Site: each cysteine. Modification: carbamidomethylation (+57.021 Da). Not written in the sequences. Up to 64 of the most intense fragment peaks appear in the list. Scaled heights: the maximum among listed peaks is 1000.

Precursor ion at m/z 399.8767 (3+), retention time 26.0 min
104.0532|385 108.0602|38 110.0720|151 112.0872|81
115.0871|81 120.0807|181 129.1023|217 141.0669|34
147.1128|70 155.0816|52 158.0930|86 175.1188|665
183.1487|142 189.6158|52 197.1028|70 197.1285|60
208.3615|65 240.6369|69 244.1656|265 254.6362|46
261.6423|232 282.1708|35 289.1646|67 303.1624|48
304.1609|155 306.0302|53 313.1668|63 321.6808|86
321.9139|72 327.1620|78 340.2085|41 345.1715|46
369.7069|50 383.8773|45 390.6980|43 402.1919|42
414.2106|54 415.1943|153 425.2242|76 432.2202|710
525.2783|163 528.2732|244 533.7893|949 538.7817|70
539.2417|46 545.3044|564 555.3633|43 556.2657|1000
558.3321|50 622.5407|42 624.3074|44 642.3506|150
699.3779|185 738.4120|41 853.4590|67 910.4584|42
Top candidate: MGRGPGPLQER (prob. 99%)
Molecular formula: C49H84N18O15S; Calculated mass: 1196.6084 Da; Precursor error: -0.1 ppm; Taxon: Homo sapiens; Precursor neutral mass: 1196.608 Da; Order taken from the database: G2-R3
Annotated peaks: 175.12 = y1, 304.16 = y2, 432.22 = y3, 545.30 = y4, 642.35 = y5, 321.68 = y5^2, 699.38 = y6, 853.46 = y8, 533.79 = y10^2, 345.17 = b3, 402.19 = b4, 556.27 = b6, 327.16 = b7^2, 158.09 = y1-NH3, 414.21 = y3-H2O, 415.19 = y3-NH3, 528.27 = y4-NH3, 313.17 = y5-NH3^2, 525.28 = y10-NH3^2, 539.24 = b6-NH3, 155.08 = GP internal, 104.05 = immonium M, 112.09 = immonium R-NH3

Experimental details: Organism: Homo sapiens. Conditions of this sample: run type: fraction series; material: kidney cortex biopsy, pooled; fraction: gel slice 07. For digestion, trypsin was used. Instrument | Q Exactive HF.